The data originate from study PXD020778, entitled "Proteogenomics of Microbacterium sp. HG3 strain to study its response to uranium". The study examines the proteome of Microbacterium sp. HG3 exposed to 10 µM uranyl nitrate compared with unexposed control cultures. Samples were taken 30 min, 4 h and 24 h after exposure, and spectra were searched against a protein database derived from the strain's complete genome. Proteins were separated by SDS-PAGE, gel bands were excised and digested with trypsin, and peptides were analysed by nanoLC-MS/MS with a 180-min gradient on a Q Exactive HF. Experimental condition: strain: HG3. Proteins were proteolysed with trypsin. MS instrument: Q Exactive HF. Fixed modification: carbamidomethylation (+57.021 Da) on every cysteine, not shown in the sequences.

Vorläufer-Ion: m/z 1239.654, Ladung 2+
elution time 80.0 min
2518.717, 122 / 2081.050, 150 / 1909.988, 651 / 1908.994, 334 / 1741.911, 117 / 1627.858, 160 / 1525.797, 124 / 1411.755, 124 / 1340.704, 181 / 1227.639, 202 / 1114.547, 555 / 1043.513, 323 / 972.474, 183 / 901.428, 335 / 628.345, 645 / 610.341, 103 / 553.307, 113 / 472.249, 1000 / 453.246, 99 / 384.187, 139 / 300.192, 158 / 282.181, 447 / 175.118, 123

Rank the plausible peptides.
VTVVGNPANTNALIAAASADGVPAER
Match confidence: confident, 99%

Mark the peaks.
y1 = 175.12, b3-H2O = 282.18, b3 = 300.19, int(PANT) = 384.19, y4 = 472.25, b6-NH3 = 553.31, y6-H2O = 610.34, y6 = 628.35, y9 = 901.43, y10 = 972.47, y11 = 1043.51, y12 = 1114.55, y13 = 1227.64, y14 = 1340.70, y15 = 1411.76, y16 = 1525.80, y20 = 1908.99, y20 13C = 1909.99